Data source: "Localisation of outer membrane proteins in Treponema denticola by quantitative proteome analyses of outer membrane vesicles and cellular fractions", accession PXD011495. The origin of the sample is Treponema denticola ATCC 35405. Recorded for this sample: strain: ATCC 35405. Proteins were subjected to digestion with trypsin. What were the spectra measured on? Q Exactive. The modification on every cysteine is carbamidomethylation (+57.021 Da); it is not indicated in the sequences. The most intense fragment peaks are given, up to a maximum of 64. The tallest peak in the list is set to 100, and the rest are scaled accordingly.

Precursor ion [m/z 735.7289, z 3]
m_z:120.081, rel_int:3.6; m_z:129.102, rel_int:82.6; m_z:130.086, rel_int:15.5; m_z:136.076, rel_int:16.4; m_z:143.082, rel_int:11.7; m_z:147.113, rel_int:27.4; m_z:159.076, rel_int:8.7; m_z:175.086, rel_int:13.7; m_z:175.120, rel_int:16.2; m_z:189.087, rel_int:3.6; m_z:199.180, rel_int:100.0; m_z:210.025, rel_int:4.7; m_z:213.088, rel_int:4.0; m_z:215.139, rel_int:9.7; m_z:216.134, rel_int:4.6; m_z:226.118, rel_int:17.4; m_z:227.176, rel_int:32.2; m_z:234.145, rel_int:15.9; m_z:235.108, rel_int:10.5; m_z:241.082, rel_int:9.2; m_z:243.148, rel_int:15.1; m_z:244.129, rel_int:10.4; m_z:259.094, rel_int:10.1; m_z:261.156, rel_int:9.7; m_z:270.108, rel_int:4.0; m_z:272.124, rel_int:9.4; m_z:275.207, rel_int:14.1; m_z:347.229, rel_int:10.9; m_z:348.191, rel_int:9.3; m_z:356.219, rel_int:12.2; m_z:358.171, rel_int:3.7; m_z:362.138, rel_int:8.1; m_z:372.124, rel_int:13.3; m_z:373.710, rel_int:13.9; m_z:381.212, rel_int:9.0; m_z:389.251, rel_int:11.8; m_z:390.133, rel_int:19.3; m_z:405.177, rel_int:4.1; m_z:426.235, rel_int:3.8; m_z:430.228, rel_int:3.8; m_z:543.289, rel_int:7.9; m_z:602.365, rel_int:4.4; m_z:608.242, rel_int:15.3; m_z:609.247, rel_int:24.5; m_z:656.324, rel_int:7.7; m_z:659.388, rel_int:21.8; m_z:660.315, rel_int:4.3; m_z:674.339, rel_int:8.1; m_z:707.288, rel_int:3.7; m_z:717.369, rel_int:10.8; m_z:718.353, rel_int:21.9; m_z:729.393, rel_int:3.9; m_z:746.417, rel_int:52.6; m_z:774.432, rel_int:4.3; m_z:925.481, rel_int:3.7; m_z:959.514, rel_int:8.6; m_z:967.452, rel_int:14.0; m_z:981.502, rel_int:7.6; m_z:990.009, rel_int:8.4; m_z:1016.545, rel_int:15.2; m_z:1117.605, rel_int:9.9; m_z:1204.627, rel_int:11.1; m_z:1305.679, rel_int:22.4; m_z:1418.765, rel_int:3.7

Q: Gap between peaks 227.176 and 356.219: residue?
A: A difference of 129.043 is observed; it matches glutamate (E), residue mass 129.043.

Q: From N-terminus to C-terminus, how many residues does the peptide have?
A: 23 residues in total.

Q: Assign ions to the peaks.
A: y1 at 147.113; y2 at 275.207; y3 at 389.251; y6 at 602.365; y7 at 659.388; y8 at 746.417; y8²⁺ at 373.710; y12 at 1016.545; y13 at 1117.605; y14 at 1204.627; y15 at 1305.679; y16 at 1418.765; y20²⁺ at 925.481; y21²⁺ at 990.009; b2 at 227.176; b3 at 356.219; y1-H2O at 129.102; y1-NH3 at 130.086; y8-NH3 at 729.393; y21-NH3²⁺ at 981.502; a2 at 199.180; internal TG at 159.076; internal TS at 189.087; internal IT at 215.139; internal DK-CO at 216.134; internal DK at 244.129

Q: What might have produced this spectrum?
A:
1. IIETSDKITSTGGGVSGGGVNKK [99%]

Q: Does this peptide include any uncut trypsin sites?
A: The missed-cleavage count is 2, with no cut after K7 and K22.